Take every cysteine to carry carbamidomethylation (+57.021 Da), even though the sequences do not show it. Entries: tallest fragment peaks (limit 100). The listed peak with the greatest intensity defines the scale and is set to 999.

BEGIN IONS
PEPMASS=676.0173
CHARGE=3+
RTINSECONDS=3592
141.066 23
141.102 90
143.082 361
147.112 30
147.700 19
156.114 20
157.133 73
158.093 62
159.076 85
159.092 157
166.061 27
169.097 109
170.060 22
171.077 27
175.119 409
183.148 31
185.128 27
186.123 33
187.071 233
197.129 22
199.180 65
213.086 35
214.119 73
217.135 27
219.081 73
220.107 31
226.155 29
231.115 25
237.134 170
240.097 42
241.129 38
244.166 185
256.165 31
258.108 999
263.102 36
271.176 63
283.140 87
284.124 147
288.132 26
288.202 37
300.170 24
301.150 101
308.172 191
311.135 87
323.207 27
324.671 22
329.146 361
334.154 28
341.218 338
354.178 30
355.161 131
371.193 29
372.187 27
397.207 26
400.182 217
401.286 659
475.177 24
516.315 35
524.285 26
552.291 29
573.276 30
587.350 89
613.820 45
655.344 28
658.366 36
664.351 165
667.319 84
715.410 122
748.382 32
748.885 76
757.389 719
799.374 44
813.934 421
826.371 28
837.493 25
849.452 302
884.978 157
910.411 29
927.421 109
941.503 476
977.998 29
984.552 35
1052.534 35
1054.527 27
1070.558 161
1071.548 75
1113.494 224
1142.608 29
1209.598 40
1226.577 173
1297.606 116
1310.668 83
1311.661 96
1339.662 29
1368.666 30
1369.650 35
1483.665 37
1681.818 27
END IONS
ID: AADAAIWTREPEQADLIR (0.99)
Mods: none
Molecular formula: C88H140N26O29
Theoretical neutral mass: 2025.0280 Da
Mass error: +1.0 ppm
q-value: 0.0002
Fragment matches:
b(2)+	143.082
AI-CO internal	157.133
y(1)-NH3+	158.093
AD-CO internal	159.076
imm W	159.092
y(1)+	175.119
AI internal	185.128
AD internal	187.071
b(3)-H2O+	240.097
AAI internal	256.165
b(3)+	258.108
y(2)-NH3+	271.176
WT internal	288.132
y(2)+	288.202
IW internal	300.170
a(4)+	301.150
b(4)-H2O+	311.135
b(4)+	329.146
PEQ internal	355.161
DAAI internal	371.193
a(5)+	372.187
b(5)+	400.182
y(3)+	401.286
y(4)+	516.315
WTRE internal	573.276
y(5)+	587.350
y(11)-H2O++	655.344
y(11)++	664.351
y(6)+	715.410
y(12)-H2O++	748.382
y(12)-NH3++	748.885
y(12)++	757.389
y(13)++	813.934
y(14)++	849.452
y(15)++	884.978
y(8)+	941.503
y(17)++	977.998
y(9)-H2O+	1052.534
y(11)-NH3+	1310.668
y(11)-NH3+ isotope	1311.661

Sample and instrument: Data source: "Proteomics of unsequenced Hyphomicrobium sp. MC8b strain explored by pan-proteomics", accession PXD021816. The sample material stems from Hyphomicrobium sp. MC8b. Experimental condition: strain: MC8b; material: cells; medium: mineral minimal medium; time: exponential phase; genome: PRJEB40967. The peptides come from proteins digested with trypsin. The measurements were made on Q Exactive HF.